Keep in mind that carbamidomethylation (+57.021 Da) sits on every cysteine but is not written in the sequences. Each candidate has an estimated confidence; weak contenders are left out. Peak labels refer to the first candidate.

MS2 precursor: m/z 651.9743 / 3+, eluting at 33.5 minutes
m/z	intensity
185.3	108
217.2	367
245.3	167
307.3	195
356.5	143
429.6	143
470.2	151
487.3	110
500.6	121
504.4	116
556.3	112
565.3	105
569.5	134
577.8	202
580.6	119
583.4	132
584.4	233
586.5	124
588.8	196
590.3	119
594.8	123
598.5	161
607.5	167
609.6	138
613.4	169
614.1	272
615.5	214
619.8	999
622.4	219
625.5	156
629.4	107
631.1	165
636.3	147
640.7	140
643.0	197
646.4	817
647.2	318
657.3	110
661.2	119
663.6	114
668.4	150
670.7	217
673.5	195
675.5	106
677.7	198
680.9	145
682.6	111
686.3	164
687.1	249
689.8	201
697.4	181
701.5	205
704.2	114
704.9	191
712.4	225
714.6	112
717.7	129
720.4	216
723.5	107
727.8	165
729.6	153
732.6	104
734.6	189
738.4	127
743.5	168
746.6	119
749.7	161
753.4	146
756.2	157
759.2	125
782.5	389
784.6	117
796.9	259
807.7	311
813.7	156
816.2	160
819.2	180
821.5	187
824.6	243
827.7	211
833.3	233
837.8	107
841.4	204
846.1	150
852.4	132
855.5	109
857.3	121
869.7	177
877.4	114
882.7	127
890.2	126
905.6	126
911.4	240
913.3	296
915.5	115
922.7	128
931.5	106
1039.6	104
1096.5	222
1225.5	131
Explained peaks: 307.3 -> y2 | 470.2 -> y3 | 487.3 -> b4 | 583.4 -> y4 | 613.4 -> y10++ or b11-H2O++ | 615.5 -> b5 | 622.4 -> b11++ | 646.4 -> precursor-H2O+++ | 729.6 -> b6 | 782.5 -> y6 | 824.6 -> b14++ | 841.4 -> b7-NH3 | 911.4 -> y7 | 915.5 -> b8 | 1039.6 -> y8 | 1096.5 -> y9 | 1225.5 -> y10
Possible identities:
1) RSENKNEGQEAQLYCK	secure
Modifications: only the fixed ones; Formula: C79H128N26O30S; Theoretical neutral mass: 1952.9010 Da; Error: +0.0 ppm; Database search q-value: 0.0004; Protein match: Neuroplastin isoform X2 (NPTN, A0A6J0UML2); Protein positions: 252-267; Species: Pogona vitticeps; Precursor neutral mass: 1952.901 Da; Residues the ladder does not order: R1-N4, C15-K16

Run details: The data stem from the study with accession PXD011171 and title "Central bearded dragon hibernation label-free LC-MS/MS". Source organism: Pogona vitticeps. Proteolytic enzyme: trypsin. Spectra from Orbitrap Fusion Lumos. Low-resolution MS/MS; allow 0.5 m/z on fragment masses.